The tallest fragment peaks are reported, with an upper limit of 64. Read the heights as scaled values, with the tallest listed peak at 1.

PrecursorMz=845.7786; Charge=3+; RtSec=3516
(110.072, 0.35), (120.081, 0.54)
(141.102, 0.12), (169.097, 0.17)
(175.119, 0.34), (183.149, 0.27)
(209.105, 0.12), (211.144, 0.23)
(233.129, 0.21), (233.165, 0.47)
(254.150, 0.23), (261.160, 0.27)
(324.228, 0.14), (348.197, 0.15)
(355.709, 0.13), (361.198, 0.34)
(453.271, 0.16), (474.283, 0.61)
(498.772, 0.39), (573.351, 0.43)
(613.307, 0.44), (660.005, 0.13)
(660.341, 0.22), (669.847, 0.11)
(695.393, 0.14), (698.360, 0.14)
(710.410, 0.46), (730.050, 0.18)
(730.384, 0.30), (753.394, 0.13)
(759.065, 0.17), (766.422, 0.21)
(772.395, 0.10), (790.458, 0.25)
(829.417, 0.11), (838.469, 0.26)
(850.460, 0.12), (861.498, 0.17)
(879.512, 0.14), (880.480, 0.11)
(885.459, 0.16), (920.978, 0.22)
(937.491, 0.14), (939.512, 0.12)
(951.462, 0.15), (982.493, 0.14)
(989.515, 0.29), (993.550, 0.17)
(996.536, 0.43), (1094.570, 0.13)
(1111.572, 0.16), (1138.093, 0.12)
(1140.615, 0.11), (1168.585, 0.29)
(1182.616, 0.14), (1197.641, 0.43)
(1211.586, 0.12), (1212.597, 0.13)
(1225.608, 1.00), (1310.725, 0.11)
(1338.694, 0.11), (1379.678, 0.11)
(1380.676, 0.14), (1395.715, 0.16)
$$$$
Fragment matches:
ion	m/z
y1 +R	175.119
y2 +W	361.198
y3 +L	474.283
y4 +V	573.351
y5 +H	710.410
y5 2+	355.709
y6 +Q	838.469
y7 +T	939.512
y8 +G	996.536
y8 2+	498.772
y9 +D	1111.572
y10 +G	1168.585
y11 +G	1225.608
y11 2+	613.307
y12 +I	1338.694
y12 2+	669.847
y13 +G	1395.715
y13 2+	698.360
y16 2+ +LNF	885.459
y17 2+ +A	920.978
y18 2+ +H	989.515
y20 2+ +PL	1094.570
y20 3+	730.050
y21 2+ +S	1138.093
y21 3+	759.065
b2 +LF	261.160
b6	695.393
b7 +A	766.422
b8 +L	879.512
b9 +N	993.550
b10 +F	1140.615
b11 +G	1197.641
b12 +I	1310.725
b8-H2O	861.498
a2	233.165
PL-CO internal	183.149
HA internal	209.105
PL internal	211.144
imm. H	110.072
imm. F	120.081
y20 3+ isotope	730.384
Proposed peptide: LFSPLHALNFGIGGDGTQHVLWR
Confidence in the match: firm
Mods: none
Molecular formula: C118H175N33O30
Precursor error: -1.7 ppm
Explained intensity: 77%
From protein: Platelet-activating factor acetylhydrolase IB subunit alpha1 (PAFAH1B3, Q15102)
Observed mass: 2534.314 Da
Residues the ladder does not order: L1-F2, P4-L5

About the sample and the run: Material from Homo sapiens was analysed. Ion dissociation was performed by HCD.